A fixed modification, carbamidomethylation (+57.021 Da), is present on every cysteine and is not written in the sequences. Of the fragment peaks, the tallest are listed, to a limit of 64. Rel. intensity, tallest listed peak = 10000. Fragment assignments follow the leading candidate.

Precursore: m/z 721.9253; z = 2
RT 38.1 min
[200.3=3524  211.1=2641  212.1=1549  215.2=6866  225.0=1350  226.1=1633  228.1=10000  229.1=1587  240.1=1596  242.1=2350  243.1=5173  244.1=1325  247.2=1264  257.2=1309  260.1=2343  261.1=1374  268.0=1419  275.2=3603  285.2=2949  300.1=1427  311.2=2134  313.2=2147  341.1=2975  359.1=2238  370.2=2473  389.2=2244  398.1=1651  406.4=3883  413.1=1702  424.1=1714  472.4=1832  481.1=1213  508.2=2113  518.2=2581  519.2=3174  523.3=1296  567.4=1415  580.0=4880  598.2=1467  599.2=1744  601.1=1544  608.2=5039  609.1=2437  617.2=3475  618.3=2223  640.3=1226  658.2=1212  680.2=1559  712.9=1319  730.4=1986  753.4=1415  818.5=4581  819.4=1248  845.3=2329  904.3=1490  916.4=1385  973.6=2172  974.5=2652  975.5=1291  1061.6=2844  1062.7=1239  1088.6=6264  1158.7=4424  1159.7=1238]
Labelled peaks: {"y2": 275.2, "y3": 406.4, "y4": 519.2, "y7": 818.5, "y9": 974.5, "y10": 1061.6, "y11": 1158.7, "y11++": 580.0, "b2": 228.1, "b3": 285.2, "y3-NH3": 389.2, "b2-NH3": 211.1, "b6-H2O": 508.2, "a2": 200.3, "a3 or y2-H2O": 257.2, "precursor-H2O++": 712.9, "y7 13C": 819.4, "y9 13C": 975.5, "y10 13C": 1062.7, "y11 13C": 1159.7}
Best hit: NLGPSGVTVVIMKK
Confidence in the match: confident
Modifications: none | Calculated mass: 1441.8327 Da | Backbone bonds with an ion: 8 of 13 | Protein match: Phosphoserine aminotransferase (serC, P80862) | Taxon: Bacillus subtilis

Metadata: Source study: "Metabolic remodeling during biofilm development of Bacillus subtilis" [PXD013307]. The sample originates from Bacillus subtilis subsp. subtilis NCIB 3610 = ATCC 6051 = DSM 10. Sample conditions: strain: NCIB 3610; material: pellicle biofilm cells; time: 28 h. Enzyme: trypsin. Fragmentation was done with HCD. Expect fragment mass errors of up to 0.5 m/z.